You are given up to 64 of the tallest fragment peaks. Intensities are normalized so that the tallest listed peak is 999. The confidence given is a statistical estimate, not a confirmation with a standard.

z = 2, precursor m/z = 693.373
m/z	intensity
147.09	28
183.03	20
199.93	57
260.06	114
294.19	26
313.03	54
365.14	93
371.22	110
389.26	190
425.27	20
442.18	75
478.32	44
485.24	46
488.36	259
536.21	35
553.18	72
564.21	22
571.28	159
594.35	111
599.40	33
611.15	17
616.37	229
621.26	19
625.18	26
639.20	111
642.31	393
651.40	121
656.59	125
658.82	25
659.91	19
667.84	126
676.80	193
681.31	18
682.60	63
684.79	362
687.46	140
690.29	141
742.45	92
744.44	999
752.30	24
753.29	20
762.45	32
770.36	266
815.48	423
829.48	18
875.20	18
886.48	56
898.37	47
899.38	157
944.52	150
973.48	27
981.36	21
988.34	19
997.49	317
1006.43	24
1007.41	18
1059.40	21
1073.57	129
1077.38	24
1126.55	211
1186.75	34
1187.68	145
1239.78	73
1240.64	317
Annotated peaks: y1 147.09, y2 260.06, y3-H2O 371.22, y3 389.26, b4-NH3 425.27, b4 442.18, y4 488.36, b5-H2O 553.18, b5 571.28, y5-NH3 599.40, y5 616.37, b6-NH3 625.18, b6 642.31, b7-H2O 681.31, parent-H2O²⁺ 684.79, y6 687.46, y7 744.44, b8-H2O 752.30, b8 770.36, y8 815.48, b9 898.37, y9 944.52, b10 997.49, y10 1073.57, b11 1126.55, y11 1186.75, b12 1239.78
Peptide candidates:
  AQLEEAGAQVEIK: 99%
Mods: none; Theoretical neutral mass: 1384.7198 Da; Matched intensity: 66%; Bonds covered: 11 of 12; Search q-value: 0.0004; Source protein: Large ribosomal subunit protein bL12 (rplL, S7T7B5); Precursor neutral mass: 1384.731 Da

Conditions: Source organism: Desulfococcus multivorans DSM 2059. The sample: strain: 1be1 (DSM 2059); material: cells; extract: whole-cell lysate, tryptic digest (soluble proteins, shotgun). Protease used: trypsin. Run on Bruker Daltonics amaZon series. Low-resolution MS/MS; allow 0.5 m/z on fragment masses.